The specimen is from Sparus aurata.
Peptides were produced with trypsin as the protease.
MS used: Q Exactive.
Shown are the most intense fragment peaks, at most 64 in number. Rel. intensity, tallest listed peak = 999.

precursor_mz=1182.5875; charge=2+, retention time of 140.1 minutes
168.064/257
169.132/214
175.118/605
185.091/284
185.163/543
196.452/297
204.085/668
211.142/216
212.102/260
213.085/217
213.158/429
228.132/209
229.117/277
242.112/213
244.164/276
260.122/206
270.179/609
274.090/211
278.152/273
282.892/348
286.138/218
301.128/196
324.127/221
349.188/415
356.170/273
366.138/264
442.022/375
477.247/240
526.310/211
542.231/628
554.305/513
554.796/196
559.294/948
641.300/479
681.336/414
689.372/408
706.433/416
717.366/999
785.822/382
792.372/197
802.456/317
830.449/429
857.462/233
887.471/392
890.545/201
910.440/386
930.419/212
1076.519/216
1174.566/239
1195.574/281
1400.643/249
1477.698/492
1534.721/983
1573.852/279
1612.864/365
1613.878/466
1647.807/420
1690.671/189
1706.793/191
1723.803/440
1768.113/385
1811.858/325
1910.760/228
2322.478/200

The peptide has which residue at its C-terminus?
The residue is lysine (K).

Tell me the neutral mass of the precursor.
Neutral mass: 2363.160 Da; formula: (m/z − 1.00728) × 2.

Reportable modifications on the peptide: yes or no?
None.

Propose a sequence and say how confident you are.
- VIGFHYLGPNAGEVTQGFGAAMK: 0.90

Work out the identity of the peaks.
278.152 is y2; 349.188 is y3; 477.247 is y5; 681.336 is y7; 910.440 is y9; 1195.574 is y12; 1477.698 is y15; 1534.721 is y16; 1647.807 is y17; 1076.519 is y21^2+; 213.158 is b2; 270.179 is b3; 554.305 is b5; 717.366 is b6; 830.449 is b7; 887.471 is b8; 792.372 is y8-NH3; 185.163 is a2; 526.310 is a5; 689.372 is a6; 802.456 is a7; 286.138 is int. GEV

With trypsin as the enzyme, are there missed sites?
No site was missed.

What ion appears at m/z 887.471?
m/z 887.471 is assigned as b8, that is, the first 8 residues (VIGFHYLG), charge 1+.

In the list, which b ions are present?
b2, b3, b5, b6, b7 and b8.

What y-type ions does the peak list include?
y2, y3, y5, y7, y9, y12, y15, y16, y17 and y21.